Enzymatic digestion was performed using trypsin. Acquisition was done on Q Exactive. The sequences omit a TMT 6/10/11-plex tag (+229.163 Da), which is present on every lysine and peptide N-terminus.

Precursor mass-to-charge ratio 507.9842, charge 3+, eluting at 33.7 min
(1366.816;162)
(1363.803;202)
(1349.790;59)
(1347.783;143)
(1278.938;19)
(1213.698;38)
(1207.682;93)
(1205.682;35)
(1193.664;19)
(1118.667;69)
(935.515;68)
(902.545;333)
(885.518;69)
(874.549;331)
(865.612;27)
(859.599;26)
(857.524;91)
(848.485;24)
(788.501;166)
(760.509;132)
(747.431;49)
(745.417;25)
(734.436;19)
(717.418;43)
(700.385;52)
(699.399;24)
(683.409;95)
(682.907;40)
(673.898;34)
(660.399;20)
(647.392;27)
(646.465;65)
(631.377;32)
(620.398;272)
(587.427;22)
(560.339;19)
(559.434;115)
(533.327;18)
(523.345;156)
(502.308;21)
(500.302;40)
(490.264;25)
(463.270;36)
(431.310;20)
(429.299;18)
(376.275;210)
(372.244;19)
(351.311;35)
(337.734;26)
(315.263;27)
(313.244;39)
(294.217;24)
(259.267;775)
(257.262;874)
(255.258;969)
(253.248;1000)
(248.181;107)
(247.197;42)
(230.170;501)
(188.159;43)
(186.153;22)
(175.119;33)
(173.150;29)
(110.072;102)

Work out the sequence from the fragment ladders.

The neutral mass of the precursor (m/z 507.9842, 3+) is 1520.931 Da.

Series: y; read from: C-terminus; start: water plus a proton (19.018):
y1 376.275: +357.257 = K(+229.16)
y2 523.345: +147.070 = F
y3 620.398: +97.053 = P
y4 734.436: +114.038 = N
y5 848.485: +114.049 = N
y6 935.515: +87.030 = S
Difference between MH+ and the last y ion: 586.42 = K(+229.16) with the terminal +229.16

b ladder, starting at 1.007 for a proton, read from the N-terminus:
b1 587.427: +586.420 = K(+229.16) with the terminal +229.16
b3 788.501: +201.074 = a mass that would fit N + S
b4 902.545: +114.044 = N
From: last b ion; to: whole peptide (MH+ - H2O); difference: 601.38 = a gap, left open

The match is the peptide KSNNPFK. Its calculated mass is 1520.928 Da.

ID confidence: 99%
Ion assignments: cleaved tag = 230.17; b1(2+) = 294.22; b2(2+) = 337.73; y1 = 376.28; b5(2+) = 500.30; prec-NH3(3+) = 502.31; y2 = 523.35; a1 = 559.43; b1 = 587.43; y3 = 620.40; a2 = 646.47; y4-NH3 = 717.42; y4 = 734.44; a3 = 760.51; b3 = 788.50; y5 = 848.49; a4 = 874.55; b4-NH3 = 885.52; b4 = 902.55; y6 = 935.52